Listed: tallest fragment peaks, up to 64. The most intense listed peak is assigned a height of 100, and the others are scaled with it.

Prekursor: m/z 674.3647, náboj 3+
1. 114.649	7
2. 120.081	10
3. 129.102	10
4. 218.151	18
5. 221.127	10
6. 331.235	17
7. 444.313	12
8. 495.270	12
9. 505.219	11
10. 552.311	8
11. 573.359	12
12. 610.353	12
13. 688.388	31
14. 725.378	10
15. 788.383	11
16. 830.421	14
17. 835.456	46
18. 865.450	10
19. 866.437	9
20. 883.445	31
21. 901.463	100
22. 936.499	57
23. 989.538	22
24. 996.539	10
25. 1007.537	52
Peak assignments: 218.151 is y2+, 331.235 is y3+, 444.313 is y4+, 573.359 is y5+, 688.388 is y6+, 835.456 is y7+, 936.499 is y8+, 1007.537 is y9+, 830.421 is b8+, 901.463 is b9+, 129.102 is y1-H2O+, 989.538 is y9-H2O+, 495.270 is y9-H2O++, 552.311 is y10-NH3++, 610.353 is b6-H2O+, 725.378 is b7-H2O+, 883.445 is b9-H2O+, 996.539 is b10-H2O+, 120.081 is imm(F)
Best match: EGSKIIDSAIATFDELIAK (prob. 99%)
Calculated monoisotopic mass: 2020.0728 Da | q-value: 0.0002 | Protein: Uncharacterized protein (Celly_0510, F0RA16) | Protein positions: 36-54 | Species: Cellulophaga lytica | Stretches of unproven order: E1-S8, A18-K19

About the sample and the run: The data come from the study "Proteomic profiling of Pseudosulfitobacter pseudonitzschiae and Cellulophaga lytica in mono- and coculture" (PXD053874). Species in the dataset: Cellulophaga lytica and Pseudosulfitobacter pseudonitzschiae. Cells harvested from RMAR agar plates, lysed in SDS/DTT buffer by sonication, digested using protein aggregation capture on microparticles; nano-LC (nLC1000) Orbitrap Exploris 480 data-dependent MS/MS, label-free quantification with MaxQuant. Recorded for this sample: material: cells from agar colonies; medium: RMAR agar (1.2% agar). The proteins underwent trypsin digestion. Instrument used: Orbitrap Exploris 480. Fragmentation used: HCD.